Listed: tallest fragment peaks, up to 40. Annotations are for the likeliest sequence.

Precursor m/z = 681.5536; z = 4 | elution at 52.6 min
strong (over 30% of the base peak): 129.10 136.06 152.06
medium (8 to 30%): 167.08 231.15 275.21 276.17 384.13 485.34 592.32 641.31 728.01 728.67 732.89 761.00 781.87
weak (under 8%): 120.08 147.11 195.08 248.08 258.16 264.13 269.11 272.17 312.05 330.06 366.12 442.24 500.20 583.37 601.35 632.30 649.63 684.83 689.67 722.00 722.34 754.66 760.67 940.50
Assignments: y1 +K = 147.11, y2 +K = 275.21, y4 +PI = 485.34, y11^2+ = 641.31, y12^2+ +S = 684.83, y14^2+ +GH = 781.87, b2 +KF = 276.17, y1-H2O = 129.10, y11-H3PO4^2+ = 592.32, y11-H2O^2+ = 632.30, y14-H3PO4^2+ = 732.89, b2-H2O = 258.16, b4-H3PO4 = 442.24, immonium F = 120.08
Suggested sequence: KFPS(ph)PPHSSN(deam)GHSPQDTS(ph)TSPIKK isolated at M+1
Confidence: 0.80
Also possible: KFPS(ph)PPHSSNGHSPQDTSTS(ph)PIKK isolated at M+2, probability 0.05; anything else, probability 0.15
Source protein: MYND-type zinc finger-containing chromatin reader ZMYND8 (ZMYND8, Q9ULU4)
Taxon: Homo sapiens
Observed mass: 2722.185 Da (M+1 peak)

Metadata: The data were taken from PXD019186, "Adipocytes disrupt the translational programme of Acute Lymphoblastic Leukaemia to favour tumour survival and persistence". The analysed material came from Homo sapiens. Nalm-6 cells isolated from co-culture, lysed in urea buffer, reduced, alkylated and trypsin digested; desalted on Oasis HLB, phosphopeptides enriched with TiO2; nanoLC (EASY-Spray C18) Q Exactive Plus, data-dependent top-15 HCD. Experimental condition: strain: Nalm-6; material: leukaemia cells isolated from co-culture; health: acute lymphoblastic leukaemia; medium: RPMI 1640 with 10% FBS; extract: phosphopeptides (TiO2 enrichment). Protease used: trypsin.